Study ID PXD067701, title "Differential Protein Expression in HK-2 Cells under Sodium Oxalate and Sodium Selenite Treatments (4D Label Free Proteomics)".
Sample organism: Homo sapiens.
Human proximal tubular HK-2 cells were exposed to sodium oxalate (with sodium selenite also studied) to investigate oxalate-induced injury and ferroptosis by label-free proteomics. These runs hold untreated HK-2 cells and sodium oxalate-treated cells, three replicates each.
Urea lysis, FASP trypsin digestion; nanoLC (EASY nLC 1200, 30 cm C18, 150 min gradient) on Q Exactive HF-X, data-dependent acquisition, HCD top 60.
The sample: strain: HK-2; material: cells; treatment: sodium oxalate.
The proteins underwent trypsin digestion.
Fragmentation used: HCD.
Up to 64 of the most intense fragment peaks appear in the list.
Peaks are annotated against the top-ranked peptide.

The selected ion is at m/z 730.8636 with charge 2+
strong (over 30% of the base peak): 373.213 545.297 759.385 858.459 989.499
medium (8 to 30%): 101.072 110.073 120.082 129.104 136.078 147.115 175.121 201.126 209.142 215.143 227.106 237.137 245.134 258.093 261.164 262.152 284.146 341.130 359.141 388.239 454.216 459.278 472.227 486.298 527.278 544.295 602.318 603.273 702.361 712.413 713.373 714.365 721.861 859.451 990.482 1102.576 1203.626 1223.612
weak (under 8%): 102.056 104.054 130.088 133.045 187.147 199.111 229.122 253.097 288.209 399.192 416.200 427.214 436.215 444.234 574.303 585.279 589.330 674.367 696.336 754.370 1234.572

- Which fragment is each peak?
  y1 = 175.121 | y4 = 459.278 | y5 = 574.303 | y6 = 702.361 | y7 = 759.385 | y8 = 858.459 | y9 = 989.499 | y10 = 1102.576 | y11 = 1203.626 | y11^2+ = 602.318 | b2 = 258.093 | b3 = 359.141 | b4 = 472.227 | b5 = 603.273 | b3-H2O = 341.130 | b4-H2O = 454.216 | a1 = 133.045 | a4 = 444.234 | p-H2O^2+ = 721.861 | internal-MVGQ = 416.200 | Q immonium = 101.072 | M immonium = 104.054

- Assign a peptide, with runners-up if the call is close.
  1) C(+57.02)PTIMVGQDGQVR (confident)